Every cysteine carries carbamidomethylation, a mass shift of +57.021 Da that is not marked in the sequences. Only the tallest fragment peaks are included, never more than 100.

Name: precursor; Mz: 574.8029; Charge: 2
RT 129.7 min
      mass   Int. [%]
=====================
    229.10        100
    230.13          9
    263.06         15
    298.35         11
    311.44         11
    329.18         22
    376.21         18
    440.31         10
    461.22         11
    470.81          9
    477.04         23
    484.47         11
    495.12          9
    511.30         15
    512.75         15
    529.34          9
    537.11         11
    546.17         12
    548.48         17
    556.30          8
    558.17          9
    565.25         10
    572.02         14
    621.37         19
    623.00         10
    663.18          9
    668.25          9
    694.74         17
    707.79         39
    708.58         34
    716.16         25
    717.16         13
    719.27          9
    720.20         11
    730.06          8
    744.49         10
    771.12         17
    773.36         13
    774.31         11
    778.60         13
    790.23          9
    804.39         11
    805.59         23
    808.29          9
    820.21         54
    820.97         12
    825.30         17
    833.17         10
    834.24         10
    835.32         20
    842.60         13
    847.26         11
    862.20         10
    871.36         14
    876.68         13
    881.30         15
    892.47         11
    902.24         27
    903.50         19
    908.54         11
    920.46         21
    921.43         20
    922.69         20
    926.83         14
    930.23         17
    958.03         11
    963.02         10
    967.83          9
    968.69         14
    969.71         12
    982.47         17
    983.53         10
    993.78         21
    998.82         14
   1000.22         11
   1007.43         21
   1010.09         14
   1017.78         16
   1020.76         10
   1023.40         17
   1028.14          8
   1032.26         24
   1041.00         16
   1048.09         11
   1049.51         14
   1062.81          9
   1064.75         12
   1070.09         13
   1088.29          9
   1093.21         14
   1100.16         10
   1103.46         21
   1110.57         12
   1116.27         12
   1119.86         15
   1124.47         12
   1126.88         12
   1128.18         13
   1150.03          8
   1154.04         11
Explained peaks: y2 at 229.10, y3 at 376.21, b3 at 329.18, b5 at 529.34, b7 at 773.36, b8 at 920.46, b5-H2O at 511.30
Peptide: AEQISPFFPL
Posterior probability: 98%
Calculated mass: 1147.5914 Da | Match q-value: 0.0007 | Protein: Testis-expressed protein 10 (TEX10, Q9NXF1) | Neutral mass: 1147.591 Da

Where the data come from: The sample originates from Homo sapiens. The sample: strain: HEK293 Flp-In T-REx; material: centrosome-nucleus complexes; extract: streptavidin pull-down (BioID). Digestion of the proteins employed trypsin. Measured on Orbitrap Fusion (CID). Fragments were measured at unit resolution, so match them within 0.5 m/z.